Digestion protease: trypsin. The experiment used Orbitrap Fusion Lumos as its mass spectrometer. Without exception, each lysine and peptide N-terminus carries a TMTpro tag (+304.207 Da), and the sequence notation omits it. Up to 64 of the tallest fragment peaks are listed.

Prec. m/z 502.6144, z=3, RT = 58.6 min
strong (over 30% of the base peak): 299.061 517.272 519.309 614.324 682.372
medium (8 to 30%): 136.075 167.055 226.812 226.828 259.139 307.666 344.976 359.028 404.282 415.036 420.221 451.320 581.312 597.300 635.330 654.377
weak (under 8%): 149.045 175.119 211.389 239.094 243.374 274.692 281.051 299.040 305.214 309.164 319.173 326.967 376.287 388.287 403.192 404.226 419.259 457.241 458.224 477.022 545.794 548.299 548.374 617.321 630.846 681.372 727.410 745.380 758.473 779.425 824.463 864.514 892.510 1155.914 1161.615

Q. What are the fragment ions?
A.
- 175.12: y1
- 319.17: y3
- 420.22: y4
- 517.27: y5
- 259.14: y5++
- 614.32: y6
- 307.67: y6++
- 727.41: y7
- 824.46: y8
- 404.28: b1
- 519.31: b2
- 682.37: b3
- 779.43: b4
- 892.51: b5
- 403.19: y4-NH3
- 597.30: y6-NH3
- 404.23: y8-NH3++
- 376.29: a1
- 654.38: a3
- 864.51: a5
- 136.08: imm Y
- 305.21: cleaved tag

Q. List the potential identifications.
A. VDYPLPPTGSR - near certain